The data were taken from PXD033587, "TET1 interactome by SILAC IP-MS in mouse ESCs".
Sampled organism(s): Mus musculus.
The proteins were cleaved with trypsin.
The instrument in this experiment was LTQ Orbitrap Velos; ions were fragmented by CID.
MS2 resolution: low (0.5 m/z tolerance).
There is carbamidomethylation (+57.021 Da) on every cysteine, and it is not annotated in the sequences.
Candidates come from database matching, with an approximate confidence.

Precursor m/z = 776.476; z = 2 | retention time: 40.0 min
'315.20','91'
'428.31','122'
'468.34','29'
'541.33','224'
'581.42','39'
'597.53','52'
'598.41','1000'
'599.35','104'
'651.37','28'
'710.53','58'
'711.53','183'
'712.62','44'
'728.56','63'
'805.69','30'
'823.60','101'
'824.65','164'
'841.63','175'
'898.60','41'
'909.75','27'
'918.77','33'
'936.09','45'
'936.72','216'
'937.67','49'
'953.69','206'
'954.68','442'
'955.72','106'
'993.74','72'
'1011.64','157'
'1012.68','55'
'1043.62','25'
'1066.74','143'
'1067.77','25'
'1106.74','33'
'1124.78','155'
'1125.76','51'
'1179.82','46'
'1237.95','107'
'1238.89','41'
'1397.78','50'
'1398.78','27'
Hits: {"ATSLLLEILGLLCK(+8)": "firm"}
Modified residues: a heavy SILAC label on K14; Chemical formula: C64[13C]6H126N14[15N]2O20S; Calculated monoisotopic mass: 1550.9197 Da; Share of listed intensity explained: 92%; Residues whose order the peaks leave open: A1-L4
Assigned peaks: y2+ = 315.20, y3+ = 428.31, b5-H2O+ = 468.34, y4+ = 541.33, y5+ = 598.41, y5+ isotope = 599.35, b7-H2O+ = 710.53, y6+ = 711.53, y6+ isotope = 712.62, b7+ = 728.56, b8-H2O+ = 823.60, y7+ = 824.65, b8+ = 841.63, b9-H2O+ = 936.72, y8+ = 953.69, b9+ = 954.68, b9+ isotope = 955.72, b10-H2O+ = 993.74, b10+ = 1011.64, b10+ isotope = 1012.68, y9+ = 1066.74, y9+ isotope = 1067.77, b11-H2O+ = 1106.74, b11+ = 1124.78, b11+ isotope = 1125.76, y10+ = 1179.82, b12+ = 1237.95, b12+ isotope = 1238.89, b13+ = 1397.78, b13+ isotope = 1398.78